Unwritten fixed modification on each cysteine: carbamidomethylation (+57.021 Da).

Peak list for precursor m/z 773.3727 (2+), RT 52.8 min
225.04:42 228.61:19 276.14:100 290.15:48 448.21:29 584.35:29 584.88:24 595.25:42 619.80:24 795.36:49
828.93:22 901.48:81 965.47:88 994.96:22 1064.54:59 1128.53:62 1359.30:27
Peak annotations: 448.21 y4, 595.25 y5, 795.36 y6, 965.47 y8, 1128.53 y9, 290.15 b3, 901.48 y8-CH4SO, 1064.54 y9-CH4SO, 619.80 y10-H2O^2+, 276.14 int. FQ
Proposed peptide: AAFQYGIK[Lactyl]M[Oxidation]SEGR
ID confidence: 75%
Competing matches: anything else (confidence 25%)
Neutral mass: 1544.731 Da

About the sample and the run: Derived from Homo sapiens. Recorded for this sample: strain: HepG2; material: cells; health: hepatoblastoma; genotype: SIRT1 knockout; extract: lysine lactylation peptide enrichment (pan anti-Kla). Peptides were produced with trypsin as the protease. Spectra were recorded on Q Exactive HF using HCD fragmentation.